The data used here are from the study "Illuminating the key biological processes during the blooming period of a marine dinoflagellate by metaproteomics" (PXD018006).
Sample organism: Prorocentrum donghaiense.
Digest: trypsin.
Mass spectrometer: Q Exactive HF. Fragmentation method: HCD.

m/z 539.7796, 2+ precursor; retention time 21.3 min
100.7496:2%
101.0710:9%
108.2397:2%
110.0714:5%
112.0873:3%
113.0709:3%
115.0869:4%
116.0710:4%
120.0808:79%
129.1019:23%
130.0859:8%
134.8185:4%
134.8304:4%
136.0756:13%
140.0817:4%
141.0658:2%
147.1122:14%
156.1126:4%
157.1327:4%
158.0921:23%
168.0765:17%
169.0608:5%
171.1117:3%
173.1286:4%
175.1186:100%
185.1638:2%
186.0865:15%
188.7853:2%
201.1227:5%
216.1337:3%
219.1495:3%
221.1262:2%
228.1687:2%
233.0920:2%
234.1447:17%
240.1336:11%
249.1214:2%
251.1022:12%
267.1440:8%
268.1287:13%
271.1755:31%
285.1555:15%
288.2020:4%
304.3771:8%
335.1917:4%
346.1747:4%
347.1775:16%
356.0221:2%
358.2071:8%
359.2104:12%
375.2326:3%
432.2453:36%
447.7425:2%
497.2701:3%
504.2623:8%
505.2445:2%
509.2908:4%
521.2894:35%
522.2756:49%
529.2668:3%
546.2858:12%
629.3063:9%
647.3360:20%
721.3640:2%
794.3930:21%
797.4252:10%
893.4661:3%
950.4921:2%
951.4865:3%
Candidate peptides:
- QGVFTNPTSK, 99%
PTMs: none | Molecular formula: C47H75N13O16 | Monoisotopic mass: 1077.5455 Da | Precursor mass error: -0.8 ppm | Intensity explained: 47% | Bond coverage: 9 of 9 | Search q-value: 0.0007 | Precursor neutral mass: 1077.545 Da | Order not fixed by the main ion series: none
Explained peaks: y1 = 147.11; y2 = 234.14; y3 = 335.19; y4 = 432.25; y5 = 546.29; y6 = 647.34; y7 = 794.39; y8 = 893.47; y9 = 950.49; b2 = 186.09; b3 = 285.16; y1-H2O = 129.10; y1-NH3 = 130.09; y2-H2O = 216.13; y5-NH3 = 529.27; b2-H2O = 168.08; b2-NH3 = 169.06; b3-H2O = 267.14; b3-NH3 = 268.13; b6-H2O = 629.31; a1 = 101.07; a2 = 158.09; int(FT-CO) = 221.13; int(FT) = 249.12; immonium F = 120.08